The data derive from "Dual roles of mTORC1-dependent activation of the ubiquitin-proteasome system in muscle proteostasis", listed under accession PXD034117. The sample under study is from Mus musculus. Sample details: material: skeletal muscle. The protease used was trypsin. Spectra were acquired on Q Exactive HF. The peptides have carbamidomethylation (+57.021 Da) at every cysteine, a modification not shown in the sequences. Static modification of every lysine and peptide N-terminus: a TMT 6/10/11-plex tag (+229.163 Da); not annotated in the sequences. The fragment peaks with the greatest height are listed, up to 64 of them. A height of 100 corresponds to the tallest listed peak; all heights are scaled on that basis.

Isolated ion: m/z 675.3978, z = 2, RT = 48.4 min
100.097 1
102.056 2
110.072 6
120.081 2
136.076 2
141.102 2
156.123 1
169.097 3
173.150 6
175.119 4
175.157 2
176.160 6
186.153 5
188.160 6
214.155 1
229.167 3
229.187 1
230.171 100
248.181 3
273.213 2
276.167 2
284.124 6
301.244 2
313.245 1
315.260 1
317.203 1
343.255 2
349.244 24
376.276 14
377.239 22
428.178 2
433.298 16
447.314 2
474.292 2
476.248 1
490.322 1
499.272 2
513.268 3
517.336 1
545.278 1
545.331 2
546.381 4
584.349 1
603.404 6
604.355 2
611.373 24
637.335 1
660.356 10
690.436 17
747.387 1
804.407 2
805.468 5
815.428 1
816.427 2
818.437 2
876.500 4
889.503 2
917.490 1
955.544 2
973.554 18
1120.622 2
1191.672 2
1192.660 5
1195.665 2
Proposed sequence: FPADSGLGK
Conf.: almost certain, 99%
Modifications: only the fixed ones; Chemical formula: C56[13C]8H102N12[15N]2O17; Precursor mass error: +4.0 ppm; Measured neutral mass: 1348.781 Da; Residues whose order the peaks leave open: none
Fragment ions: 120.081 Imm-F, 141.102 PA-CO internal, 169.097 PA internal, 230.171 intact tag, 284.124 PAD internal, 349.244 a1, 376.276 y1, 377.239 b1, 428.178 PADSG internal, 433.298 y2, 474.292 b2, 517.336 a3, 545.331 b3, 546.381 y3, 603.404 y4, 660.356 b4, 690.436 y5, 747.387 b5, 804.407 b6, 805.468 y6, 876.500 y7, 889.503 a7, 917.490 b7, 955.544 y8-H2O, 973.554 y8